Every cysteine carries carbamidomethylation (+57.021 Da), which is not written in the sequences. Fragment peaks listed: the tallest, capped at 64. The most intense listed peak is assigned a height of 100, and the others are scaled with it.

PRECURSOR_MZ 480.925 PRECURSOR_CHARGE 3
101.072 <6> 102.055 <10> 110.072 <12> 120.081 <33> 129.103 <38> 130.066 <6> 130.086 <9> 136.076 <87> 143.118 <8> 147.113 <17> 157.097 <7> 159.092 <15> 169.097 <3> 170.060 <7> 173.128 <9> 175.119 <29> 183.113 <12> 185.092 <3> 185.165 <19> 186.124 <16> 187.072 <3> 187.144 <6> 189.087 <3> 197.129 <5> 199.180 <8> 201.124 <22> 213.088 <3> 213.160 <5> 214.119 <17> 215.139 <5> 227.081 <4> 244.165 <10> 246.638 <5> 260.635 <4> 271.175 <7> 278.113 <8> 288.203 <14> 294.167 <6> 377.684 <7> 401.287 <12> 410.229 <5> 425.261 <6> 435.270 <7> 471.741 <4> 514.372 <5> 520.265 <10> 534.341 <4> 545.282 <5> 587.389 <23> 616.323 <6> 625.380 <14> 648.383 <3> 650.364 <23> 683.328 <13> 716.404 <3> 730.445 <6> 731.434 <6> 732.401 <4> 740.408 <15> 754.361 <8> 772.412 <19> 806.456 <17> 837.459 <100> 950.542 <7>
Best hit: GGYNVIPDTVHLR
Confidence: 0.99
Mods: none
Molecular formula: C64H101N19O19
Calculated monoisotopic mass: 1439.7521 Da
Intensity explained: 37%
Species: Trypanosoma brucei
Measured neutral mass: 1439.753 Da
Identified fragments:
mz,ion
110.072,imm(H)
136.076,imm(Y)
175.119,y1
271.175,y2-NH3
278.113,b3
288.203,y2
410.229,y7-H2O(2+)
425.261,y3
625.380,y5
740.408,y6
837.459,y7
950.542,y8

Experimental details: The sample is from Trypanosoma brucei. Recorded for this sample: material: cells; time: bloodstream form. Peptides were generated by digestion with trypsin. The mass spectrometer used for acquisition was Q Exactive. Fragment m/z values are singly charged equivalents where a charge could be assigned, and as recorded otherwise.